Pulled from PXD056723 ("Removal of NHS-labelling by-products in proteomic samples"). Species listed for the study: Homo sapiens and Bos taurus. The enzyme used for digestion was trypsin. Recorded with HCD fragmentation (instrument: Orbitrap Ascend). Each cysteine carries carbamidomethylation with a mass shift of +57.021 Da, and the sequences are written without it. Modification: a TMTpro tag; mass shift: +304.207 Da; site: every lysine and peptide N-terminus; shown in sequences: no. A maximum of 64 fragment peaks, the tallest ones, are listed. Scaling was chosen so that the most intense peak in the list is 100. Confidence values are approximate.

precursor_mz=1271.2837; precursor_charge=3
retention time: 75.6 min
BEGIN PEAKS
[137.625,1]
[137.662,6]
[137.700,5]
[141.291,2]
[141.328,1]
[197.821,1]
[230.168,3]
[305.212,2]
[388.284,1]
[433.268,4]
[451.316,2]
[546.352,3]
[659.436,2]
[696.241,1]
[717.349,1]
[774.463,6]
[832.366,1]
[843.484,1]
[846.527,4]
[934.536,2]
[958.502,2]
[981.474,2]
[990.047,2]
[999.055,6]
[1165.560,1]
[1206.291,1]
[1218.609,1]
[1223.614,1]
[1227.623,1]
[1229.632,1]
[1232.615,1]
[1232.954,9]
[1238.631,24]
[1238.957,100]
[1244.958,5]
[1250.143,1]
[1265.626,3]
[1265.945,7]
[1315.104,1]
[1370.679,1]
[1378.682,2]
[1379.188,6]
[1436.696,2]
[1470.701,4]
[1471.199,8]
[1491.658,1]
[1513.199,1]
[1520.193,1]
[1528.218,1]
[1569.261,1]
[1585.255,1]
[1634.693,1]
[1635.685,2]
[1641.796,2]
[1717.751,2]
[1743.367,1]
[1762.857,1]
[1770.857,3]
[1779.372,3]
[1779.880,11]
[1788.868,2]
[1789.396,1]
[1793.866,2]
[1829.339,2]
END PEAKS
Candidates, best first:
#1 QLLDS(ph)DEEQEEDEGRNRAPELGAPGIQK: 90%
PTMs: phosphorylation on S5
Mass error: -7.0 ppm
Explained intensity: 64%
Cleavages seen: 9 of 27
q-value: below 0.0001
Organism: Homo sapiens
Measured neutral mass: 3810.829 Da
What each peak is:
mz,ion
305.21,whole tag
433.27,b1
451.32,y1
546.35,b2
659.44,b3
774.46,b4
843.48,b5-H3PO4
846.53,y5
934.54,y15(2+)
958.50,b6-H3PO4
990.05,y16-H2O(2+)
999.06,y16(2+)
1238.63,precursor-H3PO4(3+)
1238.96,precursor-H3PO4(3+) 13C
1378.68,y22(2+)
1379.19,y22(2+) 13C
1470.70,y24-H3PO4(2+)
1471.20,y24-H3PO4(2+) 13C
1528.22,y25-H3PO4(2+)
1717.75,b12-H3PO4